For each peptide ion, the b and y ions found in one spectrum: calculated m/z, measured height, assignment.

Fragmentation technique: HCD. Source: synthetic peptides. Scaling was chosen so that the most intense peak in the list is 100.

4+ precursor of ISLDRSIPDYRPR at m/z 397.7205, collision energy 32
mz=296.172 int=100 y4^2
mz=492.264 int=11 y12^3
mz=272.172 int=6 y2
mz=175.119 int=3 y1
mz=201.123 int=2 b2
mz=402.212 int=2 y6^2
mz=463.253 int=2 y11^3
mz=672.367 int=2 b6

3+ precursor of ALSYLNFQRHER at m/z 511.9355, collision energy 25
mz=675.339 int=100 y10^2
mz=631.823 int=12 y9^2
mz=185.128 int=10 b2
mz=550.291 int=9 y8^2
mz=493.749 int=4 y7^2
mz=731.881 int=4 y11^2
mz=175.119 int=2 y1
mz=272.160 int=2 b3

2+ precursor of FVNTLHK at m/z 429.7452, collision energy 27
mz=612.346 int=100 y5
mz=711.415 int=23 y6
mz=247.144 int=22 b2
mz=284.172 int=18 y2
mz=356.211 int=10 y6^2
mz=498.303 int=10 y4
mz=147.113 int=7 y1
mz=397.256 int=5 y3
mz=306.677 int=3 y5^2
mz=361.187 int=3 b3
mz=462.235 int=2 b4

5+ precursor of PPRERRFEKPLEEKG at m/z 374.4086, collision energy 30
mz=399.560 int=100 b9^3
mz=204.134 int=28 y2
mz=356.861 int=24 b8^3
mz=512.620 int=24 b12^3
mz=469.605 int=19 b11^3
mz=462.219 int=13 y4
mz=480.257 int=13 b4
mz=333.177 int=12 y3
mz=431.911 int=12 b10^3
mz=555.634 int=9 b13^3
mz=534.789 int=7 b8^2
mz=195.113 int=6 b2
mz=575.304 int=6 y5
mz=264.824 int=4 b6^3
mz=336.682 int=4 y6^2
mz=470.267 int=4 b7^2
mz=463.593 int=3 y11^3
mz=506.607 int=3 y12^3
mz=598.836 int=3 b9^2
mz=672.356 int=3 y6

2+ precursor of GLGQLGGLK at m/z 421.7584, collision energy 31
mz=672.404 int=100 y7
mz=487.324 int=31 y5
mz=374.240 int=28 y4
mz=171.113 int=19 b2
mz=147.113 int=8 y1
mz=317.218 int=7 y3
mz=228.134 int=6 b3
mz=615.382 int=5 y6
mz=260.197 int=4 y2
mz=526.298 int=3 b6
mz=356.193 int=2 b4

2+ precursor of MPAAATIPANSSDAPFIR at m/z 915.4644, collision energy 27
mz=1174.585 int=100 y11
mz=1388.717 int=12 y13
mz=543.260 int=9 b6
mz=656.344 int=9 b7
mz=1287.669 int=9 y12
mz=603.361 int=8 y5
mz=1459.754 int=7 y14
mz=442.212 int=6 b5
mz=300.138 int=5 b3
mz=371.175 int=5 b4
mz=532.324 int=3 y4
mz=587.796 int=3 y11^2
mz=849.944 int=2 y17^2
mz=892.452 int=2 y8
mz=1006.495 int=2 y9
mz=1077.532 int=2 y10
mz=1530.791 int=2 y15
mz=1601.828 int=2 y16
mz=229.101 int=1 b2

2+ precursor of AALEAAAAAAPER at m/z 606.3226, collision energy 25
mz=685.363 int=100 y7
mz=614.326 int=93 y6
mz=756.400 int=90 y8
mz=827.437 int=76 y9
mz=543.289 int=75 y5
mz=472.251 int=65 y4
mz=401.214 int=49 y3
mz=527.282 int=41 b6
mz=598.320 int=40 b7
mz=956.480 int=39 y10
mz=456.245 int=34 b5
mz=669.357 int=32 b8
mz=385.208 int=29 b4
mz=740.394 int=28 b9
mz=256.166 int=26 b3
mz=535.285 int=9 y11^2
mz=811.431 int=9 b10
mz=143.081 int=6 b2
mz=175.119 int=5 y1
mz=1069.564 int=4 y11
mz=478.743 int=3 y10^2

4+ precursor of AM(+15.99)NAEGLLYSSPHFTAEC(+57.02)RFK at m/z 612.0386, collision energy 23
mz=815.378 int=100 y13^2
mz=733.846 int=71 y12^2
mz=816.392 int=47 b8
mz=871.920 int=34 y14^2
mz=703.308 int=27 b7
mz=543.921 int=23 y13^3
mz=581.615 int=17 y14^3
mz=646.814 int=17 y10^2
mz=690.330 int=16 y11^2
mz=219.080 int=14 b2
mz=590.224 int=13 b6
mz=743.025 int=13 y19^3
mz=956.972 int=8 y16^2
mz=404.160 int=7 b4
mz=638.317 int=6 y16^3
mz=681.332 int=6 y17^3
mz=333.123 int=5 b3
mz=1021.494 int=5 y17^2
mz=598.287 int=4 y9^2
mz=705.011 int=4 y18^3
mz=489.566 int=3 y12^3
mz=533.202 int=3 b5
mz=610.313 int=2 y4
mz=928.462 int=2 y15^2
mz=305.660 int=1 y4^2
mz=460.556 int=1 y11^3
mz=619.310 int=1 y15^3
mz=739.356 int=1 y5

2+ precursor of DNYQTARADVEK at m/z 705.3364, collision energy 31
mz=1035.449 int=100 b9
mz=230.077 int=86 b2
mz=147.113 int=77 y1
mz=1263.560 int=69 b11
mz=647.823 int=61 y11^2
mz=889.474 int=60 y8
mz=590.801 int=52 y10^2
mz=1134.517 int=48 b10
mz=375.224 int=47 y3
mz=276.155 int=46 y2
mz=1017.532 int=39 y9
mz=393.140 int=27 b3
mz=788.426 int=25 y7
mz=920.422 int=20 b8
mz=1180.596 int=18 y10
mz=509.270 int=15 y9^2
mz=717.389 int=12 y6
mz=561.288 int=11 y5
mz=359.198 int=6 y6^2
mz=490.251 int=6 y4
mz=521.199 int=6 b4
mz=849.385 int=6 b7

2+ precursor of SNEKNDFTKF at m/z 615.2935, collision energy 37
mz=202.082 int=100 b2
mz=294.181 int=99 y2
mz=688.290 int=40 b6
mz=331.125 int=33 b3
mz=166.086 int=29 y1
mz=395.229 int=22 y3
mz=771.367 int=20 y6
mz=899.462 int=20 y7
mz=573.263 int=15 b5
mz=542.297 int=14 y4
mz=1028.505 int=14 y8
mz=835.358 int=13 b7
mz=459.220 int=10 b4
mz=657.324 int=8 y5
mz=936.406 int=8 b8
mz=514.756 int=5 y8^2
mz=344.648 int=3 b6^2

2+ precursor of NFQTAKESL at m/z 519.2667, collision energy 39
mz=476.271 int=100 y4
mz=132.102 int=73 y1
mz=547.309 int=61 y5
mz=648.356 int=59 y6
mz=262.119 int=56 b2
mz=219.134 int=55 y2
mz=390.177 int=36 b3
mz=776.415 int=14 y7
mz=491.225 int=9 b4
mz=819.400 int=7 b7

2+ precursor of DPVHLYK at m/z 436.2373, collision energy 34
mz=560.319 int=100 y4
mz=378.724 int=93 y6^2
mz=147.113 int=75 y1
mz=310.176 int=62 y2
mz=659.388 int=54 y5
mz=423.260 int=53 y3
mz=213.087 int=40 b2
mz=449.214 int=38 b4
mz=562.298 int=26 b5
mz=280.663 int=19 y4^2
mz=330.197 int=10 y5^2
mz=312.155 int=9 b3
mz=756.440 int=8 y6
mz=725.362 int=4 b6